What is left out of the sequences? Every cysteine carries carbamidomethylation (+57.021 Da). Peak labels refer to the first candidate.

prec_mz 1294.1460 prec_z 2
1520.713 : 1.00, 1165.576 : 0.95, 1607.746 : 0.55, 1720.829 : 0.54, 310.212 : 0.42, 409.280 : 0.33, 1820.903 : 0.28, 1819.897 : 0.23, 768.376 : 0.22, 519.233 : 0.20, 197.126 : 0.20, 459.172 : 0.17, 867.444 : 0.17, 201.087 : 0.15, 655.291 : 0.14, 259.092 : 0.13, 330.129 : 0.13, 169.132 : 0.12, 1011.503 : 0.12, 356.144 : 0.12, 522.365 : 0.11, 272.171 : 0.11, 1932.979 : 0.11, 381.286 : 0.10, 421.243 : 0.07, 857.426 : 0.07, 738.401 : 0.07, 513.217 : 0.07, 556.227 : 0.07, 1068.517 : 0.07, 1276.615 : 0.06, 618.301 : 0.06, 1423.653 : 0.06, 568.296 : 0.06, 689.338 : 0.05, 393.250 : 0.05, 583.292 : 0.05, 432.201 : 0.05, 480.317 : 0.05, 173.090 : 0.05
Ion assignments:
m/z 272.171: y2
m/z 432.201: y3
m/z 519.233: y4
m/z 618.301: y5
m/z 689.338: y6
m/z 857.426: y8
m/z 1011.503: y10
m/z 1068.517: y11
m/z 1165.576: y12
m/z 583.292: y12(2+)
m/z 1423.653: y14
m/z 1520.713: y15
m/z 1607.746: y16
m/z 1720.829: y17
m/z 1819.897: y18
m/z 1932.979: y19
m/z 201.087: b2
m/z 330.129: b3
m/z 459.172: b4
m/z 556.227: b5
m/z 655.291: b6
m/z 768.376: b7
m/z 867.444: b8
m/z 1276.615: y13-H2O
m/z 173.090: a2
m/z 169.132: int(PV-CO)
m/z 197.126: int(PV)
m/z 259.092: int(EE)
m/z 310.212: int(PVL)
m/z 356.144: int(EEP)
m/z 409.280: int(PVLV)
m/z 522.365: int(PVLVL)
m/z 1820.903: y18 isotope
Putative peptide: AEEEPVLVLSPEEPGPGPAAVSCPR
Match probability: 99%
Molecular formula: C112H179N29O39S | Intensity explained: 94% | Taxon: Homo sapiens | Residues the ladder does not order: A1-E2, P16-G17, P18-A19, P24-R25

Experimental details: Source species: Homo sapiens. The sample: clinical group: histologically normal; time: adult; material: gallbladder; extract: basic reversed-phase peptide fractionation; method: basic reversed-phase fractionation, LTQ Orbitrap Elite; fraction: 24. The spectra were recorded with HCD fragmentation.